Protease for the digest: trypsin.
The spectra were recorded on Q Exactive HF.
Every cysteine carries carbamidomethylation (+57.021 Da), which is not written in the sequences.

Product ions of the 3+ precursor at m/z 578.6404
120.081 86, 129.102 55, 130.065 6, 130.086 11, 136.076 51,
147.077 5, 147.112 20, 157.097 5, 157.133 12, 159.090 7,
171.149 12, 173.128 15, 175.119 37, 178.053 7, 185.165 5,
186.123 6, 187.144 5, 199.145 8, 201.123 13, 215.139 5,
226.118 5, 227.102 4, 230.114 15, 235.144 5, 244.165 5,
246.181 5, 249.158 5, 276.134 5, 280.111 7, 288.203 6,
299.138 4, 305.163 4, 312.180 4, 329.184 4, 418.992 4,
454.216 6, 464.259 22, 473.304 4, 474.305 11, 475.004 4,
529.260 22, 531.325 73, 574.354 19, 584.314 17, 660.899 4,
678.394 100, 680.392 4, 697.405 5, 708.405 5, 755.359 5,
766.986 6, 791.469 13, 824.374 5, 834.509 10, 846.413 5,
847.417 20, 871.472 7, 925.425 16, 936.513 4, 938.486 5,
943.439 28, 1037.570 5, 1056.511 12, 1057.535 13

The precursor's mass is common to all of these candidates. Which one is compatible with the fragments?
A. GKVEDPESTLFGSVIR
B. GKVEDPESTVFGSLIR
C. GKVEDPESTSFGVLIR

A fits best.

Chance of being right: 99%
Annotation:
120.081  imm(F)
175.119  y1
186.123  b2
187.144  TL-CO internal
215.139  TL internal
227.102  PE internal
288.203  y2
474.305  y4
529.260  b5
531.325  y5
678.394  y6
755.359  b7
791.469  y7
824.374  b8-H2O
925.425  b9-H2O
943.439  b9
1056.511  b10